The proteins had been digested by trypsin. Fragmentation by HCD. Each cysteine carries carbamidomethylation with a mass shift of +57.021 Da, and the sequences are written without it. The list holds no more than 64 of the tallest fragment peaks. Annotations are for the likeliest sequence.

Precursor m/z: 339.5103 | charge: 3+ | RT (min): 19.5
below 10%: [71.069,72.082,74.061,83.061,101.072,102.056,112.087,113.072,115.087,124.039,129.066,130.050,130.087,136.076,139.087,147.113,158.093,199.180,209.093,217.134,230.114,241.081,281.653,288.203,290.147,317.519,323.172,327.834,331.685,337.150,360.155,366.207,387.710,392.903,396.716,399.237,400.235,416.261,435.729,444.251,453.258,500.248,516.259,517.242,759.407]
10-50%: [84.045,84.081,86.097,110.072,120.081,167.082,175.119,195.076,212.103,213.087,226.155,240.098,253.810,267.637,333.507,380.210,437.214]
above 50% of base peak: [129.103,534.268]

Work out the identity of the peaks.
* 175.119 = y1
* 290.147 = y2
* 437.214 = y3
* 534.268 = y4
* 267.637 = y4++
* 331.685 = y5++
* 380.210 = y6++
* 253.810 = y6+++
* 158.093 = y1-NH3
* 516.259 = y4-H2O
* 517.242 = y4-NH3
* 323.172 = y5-NH3++
* 435.729 = y7-H2O++
* 240.098 = b2-H2O
* 241.081 = b2-NH3
* 337.150 = b3-H2O
* 281.653 = b5-H2O++
* 101.072 = a1
* 230.114 = a2
* 333.507 = precursor-H2O+++
* 360.155 = internal PFD
* 84.045 = immonium E-H2O
* 84.081 = immonium K-NH3
* 102.056 = immonium E
* 112.087 = immonium R-NH3
* 120.081 = immonium F

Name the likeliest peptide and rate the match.
1) QEPKPFDR: almost certain